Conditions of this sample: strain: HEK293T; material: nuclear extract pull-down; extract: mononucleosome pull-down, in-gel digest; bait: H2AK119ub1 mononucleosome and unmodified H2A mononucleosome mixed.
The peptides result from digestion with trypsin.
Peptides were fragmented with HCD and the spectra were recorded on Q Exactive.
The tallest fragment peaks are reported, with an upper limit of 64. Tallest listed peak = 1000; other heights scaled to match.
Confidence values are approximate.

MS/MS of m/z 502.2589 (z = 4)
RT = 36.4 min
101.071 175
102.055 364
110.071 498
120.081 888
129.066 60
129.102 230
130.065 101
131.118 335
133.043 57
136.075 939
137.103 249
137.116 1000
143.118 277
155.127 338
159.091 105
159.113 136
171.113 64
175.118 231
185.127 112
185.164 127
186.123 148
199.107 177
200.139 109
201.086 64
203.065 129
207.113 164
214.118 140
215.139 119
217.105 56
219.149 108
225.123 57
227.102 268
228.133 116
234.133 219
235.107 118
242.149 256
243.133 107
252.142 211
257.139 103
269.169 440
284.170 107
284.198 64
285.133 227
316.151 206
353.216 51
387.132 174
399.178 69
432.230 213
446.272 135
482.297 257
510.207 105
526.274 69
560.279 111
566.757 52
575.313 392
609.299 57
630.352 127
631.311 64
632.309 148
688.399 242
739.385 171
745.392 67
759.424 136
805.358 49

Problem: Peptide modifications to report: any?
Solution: Yes. To report: a heavy SILAC label on K7, carbamidomethylation on C10 and a heavy SILAC label on K16.

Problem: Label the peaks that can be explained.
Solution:
y1-H2O	137.116
imm(Y)	136.075
imm(F)	120.081
imm(H)	110.071
y2	269.169
imm(E)	102.055
y1	155.127
b2	242.149
y3	432.230
imm(Q)	101.071
int PEC(+57.02)	387.132
b6	739.385
y5	632.309
b4	526.274
int FHN	399.178
y6	745.392
b10++	631.311
b2-NH3	225.123
imm(C(cam))	133.043

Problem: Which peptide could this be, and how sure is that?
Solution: {"LQFHNVK(+8.01)PEC(+57.02)LEAYNK(+8.01)": "very high, 99%"}

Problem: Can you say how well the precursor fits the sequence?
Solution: Taking 502.2588 as the calculated m/z, the error equals +0.1 ppm.

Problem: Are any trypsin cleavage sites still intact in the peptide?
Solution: No site was missed.

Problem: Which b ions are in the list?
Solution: b2, b4, b6 and b10.